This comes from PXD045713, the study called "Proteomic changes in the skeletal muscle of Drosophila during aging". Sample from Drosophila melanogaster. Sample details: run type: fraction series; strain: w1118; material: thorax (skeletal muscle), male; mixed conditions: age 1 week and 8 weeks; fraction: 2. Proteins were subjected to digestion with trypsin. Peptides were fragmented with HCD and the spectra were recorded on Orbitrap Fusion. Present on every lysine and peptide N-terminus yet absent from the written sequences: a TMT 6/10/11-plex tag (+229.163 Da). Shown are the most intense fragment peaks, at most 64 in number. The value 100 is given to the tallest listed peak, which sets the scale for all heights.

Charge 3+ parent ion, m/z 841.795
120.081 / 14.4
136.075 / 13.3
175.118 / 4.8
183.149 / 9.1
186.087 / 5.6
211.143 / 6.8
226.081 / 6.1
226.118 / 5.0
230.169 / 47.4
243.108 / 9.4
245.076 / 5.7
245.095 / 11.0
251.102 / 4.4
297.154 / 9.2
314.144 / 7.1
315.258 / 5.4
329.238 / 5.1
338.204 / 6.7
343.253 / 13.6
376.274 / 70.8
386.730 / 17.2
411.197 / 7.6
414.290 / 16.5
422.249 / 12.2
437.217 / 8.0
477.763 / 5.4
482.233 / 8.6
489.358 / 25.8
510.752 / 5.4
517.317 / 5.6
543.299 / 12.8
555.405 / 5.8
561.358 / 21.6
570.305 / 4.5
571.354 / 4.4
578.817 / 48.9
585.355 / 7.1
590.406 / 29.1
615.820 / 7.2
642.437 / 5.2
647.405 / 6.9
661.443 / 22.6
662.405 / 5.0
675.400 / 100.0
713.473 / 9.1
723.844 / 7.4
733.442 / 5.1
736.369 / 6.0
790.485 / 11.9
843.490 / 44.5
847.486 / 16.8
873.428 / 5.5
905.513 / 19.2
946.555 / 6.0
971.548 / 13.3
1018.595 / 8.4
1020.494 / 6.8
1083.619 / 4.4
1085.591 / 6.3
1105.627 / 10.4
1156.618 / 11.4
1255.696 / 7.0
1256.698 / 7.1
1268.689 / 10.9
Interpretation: LAFNPAQNAVYSLDEATLK (99%)
Matched intensity: 68%
Bonds covered: 17 of 18
Protein match: Nucleolar protein 10 (l(2)34Fd, Q9V3P2)
Organism: Drosophila melanogaster
Order not shown by the fragments: P5-A6
Ion assignments:
675.40 b(4)
376.27 y(1)
230.17 tag ion
843.49 b(6)
590.41 y(3)
489.36 y(2)
661.44 y(4)
561.36 b(3)
905.51 y(6)
414.29 b(2)
120.08 imm(F)
343.25 b(1)
136.08 imm(Y)
971.55 b(7)
790.49 y(5)
1156.62 b(9)
1268.69 y(9)
1105.63 y(8)
243.11 QN internal
297.15 PAQ internal
482.23 PAQNA internal
1018.60 y(7)
411.20 NPAQ internal
1256.70 b(10) isotope
314.14 AQN internal
1255.70 b(10)
647.41 a(4)
1085.59 b(8)
245.08 DE internal
186.09 NA internal
315.26 a(1)
251.10 YS internal